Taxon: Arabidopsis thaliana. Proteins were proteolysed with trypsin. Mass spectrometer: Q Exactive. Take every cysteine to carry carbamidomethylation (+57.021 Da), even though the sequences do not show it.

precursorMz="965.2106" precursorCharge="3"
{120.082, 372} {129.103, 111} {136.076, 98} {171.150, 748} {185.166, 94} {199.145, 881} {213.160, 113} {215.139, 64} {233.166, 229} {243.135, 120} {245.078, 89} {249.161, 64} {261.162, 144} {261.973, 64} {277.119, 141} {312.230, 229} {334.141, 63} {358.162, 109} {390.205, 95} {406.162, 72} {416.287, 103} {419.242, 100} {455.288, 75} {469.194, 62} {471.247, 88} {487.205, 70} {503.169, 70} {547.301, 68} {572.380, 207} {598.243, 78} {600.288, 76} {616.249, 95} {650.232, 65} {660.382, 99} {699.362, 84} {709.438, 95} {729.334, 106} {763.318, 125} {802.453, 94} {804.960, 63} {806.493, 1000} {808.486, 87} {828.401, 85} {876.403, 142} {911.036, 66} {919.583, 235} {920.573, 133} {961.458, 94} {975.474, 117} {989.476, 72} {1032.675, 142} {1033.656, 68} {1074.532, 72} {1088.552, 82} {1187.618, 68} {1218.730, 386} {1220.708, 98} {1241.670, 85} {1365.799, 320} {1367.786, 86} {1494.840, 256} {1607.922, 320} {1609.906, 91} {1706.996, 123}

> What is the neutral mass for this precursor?
M = (m/z − 1.00728) × 3 = 2892.610 Da.

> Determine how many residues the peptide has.
26 amino acid residues.

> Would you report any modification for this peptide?
Modifications to report: none.

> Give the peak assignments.
416.287 → y4
572.380 → y6
709.438 → y7
806.493 → y8
919.583 → y9
1218.730 → y12
1365.799 → y13
1494.840 → y14
1607.922 → y15
1706.996 → y16
199.145 → b2
312.230 → b3
961.458 → b8
1074.532 → b9
1187.618 → b10
129.103 → y1-H2O
171.150 → a2
185.166 → internal VL-CO
213.160 → internal VL
215.139 → internal EI-CO
233.166 → internal LF-CO
243.135 → internal EI
245.078 → internal ED
261.162 → internal LF
277.119 → internal FE
334.141 → internal EFG
358.162 → internal DEI
390.205 → internal LFE
406.162 → internal FEE
455.288 → internal EILV
471.247 → internal DEIL
487.205 → internal EDEI
547.301 → internal PHGVGV
120.082 → imm F

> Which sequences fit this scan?
VVLFEEDEILVLEFGEILPHGVGVLK, 99%

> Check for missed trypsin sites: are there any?
No missed sites.

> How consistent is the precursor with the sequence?
A theoretical m/z of 965.2036 puts the error at +7.3 ppm.

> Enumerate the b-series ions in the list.
b2, b3, b8, b9 and b10.

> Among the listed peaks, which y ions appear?
y4, y6, y7, y8, y9, y12, y13, y14, y15 and y16.